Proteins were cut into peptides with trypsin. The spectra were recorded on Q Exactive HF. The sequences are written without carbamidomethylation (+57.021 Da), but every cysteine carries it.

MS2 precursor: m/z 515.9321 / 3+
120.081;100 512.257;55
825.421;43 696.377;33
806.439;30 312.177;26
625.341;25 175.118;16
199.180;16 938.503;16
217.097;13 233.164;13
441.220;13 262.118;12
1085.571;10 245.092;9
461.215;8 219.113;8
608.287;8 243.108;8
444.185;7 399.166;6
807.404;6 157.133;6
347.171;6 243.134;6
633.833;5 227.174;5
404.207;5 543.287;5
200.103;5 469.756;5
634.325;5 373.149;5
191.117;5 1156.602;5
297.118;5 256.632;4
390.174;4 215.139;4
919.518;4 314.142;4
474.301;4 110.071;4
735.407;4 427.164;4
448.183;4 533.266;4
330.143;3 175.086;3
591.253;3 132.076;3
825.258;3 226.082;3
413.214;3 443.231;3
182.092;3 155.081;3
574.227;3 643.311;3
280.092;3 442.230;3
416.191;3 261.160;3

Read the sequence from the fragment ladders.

The precursor sits at m/z 515.9321 with charge 3+, so the neutral mass is 1544.774 Da.

y ions: C-terminus first, starting mass water plus a proton (19.018):
y1 175.118: +156.100 = R
y2 312.177: +137.059 = H
y3 441.220: +129.043 = E
y4 512.257: +71.037 = A
y5 625.341: +113.084 = L/I
y6 696.377: +71.036 = A
y7 825.421: +129.044 = E
y8 938.503: +113.082 = L/I
y9 1085.571: +147.068 = F
y10 1156.602: +71.031 = A
Delta mass, final y ion to intact peptide (MH+): 389.18 = a gap, not read here

Reading from the N-terminal end, the b series starts at a proton (1.007):
b2 262.118: +261.111 = tentatively F + N, order unknown
b3 390.174: +128.056 = Q
b4 461.215: +71.041 = A
b5 608.287: +147.072 = F

These steps get as far as {261.111}QAFLEALAEHR, leaving the gaps open. I and L are not distinguished.

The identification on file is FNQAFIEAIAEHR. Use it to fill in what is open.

261.111 Da is FN, whose residues add up to 261.111.
Calculated mass 1544.774 Da; observed 1544.774 Da.

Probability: 0.99
Peak annotations:
175.118: y1+ +R
312.177: y2+ +H
441.220: y3+ +E
512.257: y4+ +A
256.632: y4++
625.341: y5+ +I
696.377: y6+ +A
825.421: y7+ +E
413.214: y7++
938.503: y8+ +I
469.756: y8++
1085.571: y9+ +F
543.287: y9++
1156.602: y10+ +A
262.118: b2+ +FN
390.174: b3+ +Q
461.215: b4+ +A
608.287: b5+ +F
807.404: y7-H2O+
404.207: y7-H2O++
633.833: y11-H2O++
634.325: y11-NH3++
245.092: b2-NH3+
373.149: b3-NH3+
444.185: b4-NH3+
591.253: b5-NH3+
191.117: int. AF-CO
200.103: int. QA
215.139: int. IE-CO
219.113: int. AF
233.164: int. FI-CO
243.108: int. NQ
243.134: int. IE
261.160: int. FI
347.171: int. QAF
110.071: Imm-H
120.081: Imm-F